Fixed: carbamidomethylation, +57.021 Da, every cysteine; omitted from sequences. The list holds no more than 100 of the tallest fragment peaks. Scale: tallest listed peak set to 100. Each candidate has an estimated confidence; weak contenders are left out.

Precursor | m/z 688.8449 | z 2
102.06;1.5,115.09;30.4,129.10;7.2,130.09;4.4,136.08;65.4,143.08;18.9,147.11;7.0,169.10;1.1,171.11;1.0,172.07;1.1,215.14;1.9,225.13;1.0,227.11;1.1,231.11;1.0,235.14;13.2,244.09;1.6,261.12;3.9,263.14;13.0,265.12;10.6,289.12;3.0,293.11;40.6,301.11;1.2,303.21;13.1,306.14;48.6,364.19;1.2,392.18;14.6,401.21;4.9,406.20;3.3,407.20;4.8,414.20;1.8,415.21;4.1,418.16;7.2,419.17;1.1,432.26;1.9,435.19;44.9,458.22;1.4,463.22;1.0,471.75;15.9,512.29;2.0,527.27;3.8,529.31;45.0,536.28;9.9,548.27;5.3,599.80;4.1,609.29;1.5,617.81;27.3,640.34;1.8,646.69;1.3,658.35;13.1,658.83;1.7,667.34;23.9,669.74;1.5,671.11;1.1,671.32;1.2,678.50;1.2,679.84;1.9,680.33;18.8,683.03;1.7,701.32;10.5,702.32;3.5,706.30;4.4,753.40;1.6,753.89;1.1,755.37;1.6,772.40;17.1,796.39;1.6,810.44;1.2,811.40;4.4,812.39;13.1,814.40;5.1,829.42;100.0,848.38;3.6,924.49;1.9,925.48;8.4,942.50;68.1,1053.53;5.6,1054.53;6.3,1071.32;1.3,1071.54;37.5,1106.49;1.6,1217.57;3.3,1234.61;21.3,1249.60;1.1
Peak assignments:
147.11 → y1 +K
303.21 → y2 +R
432.26 → y3 +E
529.31 → y4 +P
658.35 → y5 +E
772.40 → y6 +N
829.42 → y7 +G
415.21 → y7++
942.50 → y8 +L
471.75 → y8++
1071.54 → y9 +E
536.28 → y9++
1234.61 → y10 +Y
617.81 → y10++
143.08 → b1 +[+43.0058]-V
306.14 → b2 +Y
435.19 → b3 +E
548.27 → b4 +L
848.38 → b7 +GNE
129.10 → y1-H2O
130.09 → y1-NH3
512.29 → y4-NH3
640.34 → y5-H2O
755.37 → y6-NH3
811.40 → y7-H2O
812.39 → y7-NH3
924.49 → y8-H2O
925.48 → y8-NH3
1053.53 → y9-H2O
527.27 → y9-H2O++
609.29 → y10-NH3++
701.32 → b6-H2O
115.09 → a1
407.20 → a3
679.84 → precursor-H2O++
680.33 → precursor-NH3++
171.11 → internal LG
172.07 → internal GN
227.11 → internal EP
244.09 → internal NE
265.12 → internal YE-CO
293.11 → internal YE
301.11 → internal GNE
406.20 → internal YEL
414.20 → internal ELGN
463.22 → internal YELG
102.06 → Imm-E
136.08 → Imm-Y
1054.53 → y9-H2O 13C
ID: [+43.0058]-VYELGNEPERK
Match probability: 99%
Alternative assignments: none found
Molecular formula: C59H93N17O21
Theoretical neutral mass: 1375.6732 Da
Error: +1.5 ppm
Matched intensity: 85%
Cleavages seen: 10 of 10
Protein match: AT-rich interactive domain-containing protein 1B (ARID1B, Q8NFD5)
Residues: 1130-1140
Species: Homo sapiens
Observed mass: 1375.675 Da

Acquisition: The biological material was derived from Homo sapiens. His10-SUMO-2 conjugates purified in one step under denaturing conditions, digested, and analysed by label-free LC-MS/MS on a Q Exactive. The sample: strain: U2OS; treatment: untreated; time: 0 h; extract: His10-SUMO-2 conjugate purification (denaturing). Enzyme used for proteolysis: trypsin. Peptides were fragmented with HCD.